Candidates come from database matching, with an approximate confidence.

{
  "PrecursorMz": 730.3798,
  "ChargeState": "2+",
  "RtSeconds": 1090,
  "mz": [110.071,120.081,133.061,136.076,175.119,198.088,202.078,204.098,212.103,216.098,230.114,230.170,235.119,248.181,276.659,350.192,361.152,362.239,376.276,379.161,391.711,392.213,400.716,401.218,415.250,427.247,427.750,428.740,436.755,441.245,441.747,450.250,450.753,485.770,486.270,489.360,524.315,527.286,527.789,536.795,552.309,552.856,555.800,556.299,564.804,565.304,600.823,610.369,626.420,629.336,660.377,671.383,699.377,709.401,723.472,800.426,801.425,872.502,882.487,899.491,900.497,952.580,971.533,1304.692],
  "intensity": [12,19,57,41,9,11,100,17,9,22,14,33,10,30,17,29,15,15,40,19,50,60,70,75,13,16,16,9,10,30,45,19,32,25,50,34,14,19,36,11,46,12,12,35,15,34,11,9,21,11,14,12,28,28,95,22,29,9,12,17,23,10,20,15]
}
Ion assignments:
- y1 +N, 133.061
- y2 +A, 204.098
- b2 +[TMT6plex]-AN, 415.250
- b3 +H, 552.309
- b4 +F, 699.377
- b5 +T, 800.426
- b6 +V, 899.491
- b6(2+), 450.250
- b7(2+) +A, 485.770
- b9(2+) +TG, 564.804
- b6-H2O(2+), 441.245
- b8-H2O(2+), 527.286
- b9-H2O(2+), 555.800
- a3, 524.315
- a4, 671.383
- ATG-H2O internal, 212.103
- ATG internal, 230.114
- imm. H, 110.071
- imm. F, 120.081
- intact tag, 230.170
Best hit: [TMT6plex]-ANHFTVATGAGAN
Confidence in the match: 99%
Modified residues: a TMT 6/10/11-plex tag on the N-terminus; Theoretical neutral mass: 1458.7418 Da; Error: +2.2 ppm; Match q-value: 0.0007; Source protein: OmpA family protein (EU348_11990, A0A411DNB2); Specificity: one end was not made by the enzyme; Residues whose order the peaks leave open: A1-N2, T8-G9, A10-G11

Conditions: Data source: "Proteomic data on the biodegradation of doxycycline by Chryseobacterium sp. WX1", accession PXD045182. Origin (species): Chryseobacterium sp. P567. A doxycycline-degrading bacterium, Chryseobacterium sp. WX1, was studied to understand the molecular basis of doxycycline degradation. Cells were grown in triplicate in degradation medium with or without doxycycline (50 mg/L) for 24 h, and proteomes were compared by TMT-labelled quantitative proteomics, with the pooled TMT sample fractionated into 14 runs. Sample details: strain: WX1; material: cells; time: 24 h; medium: doxycycline degradation medium. The peptides come from proteins digested with trypsin. Acquisition details: instrument Orbitrap Exploris 480, fragmentation HCD.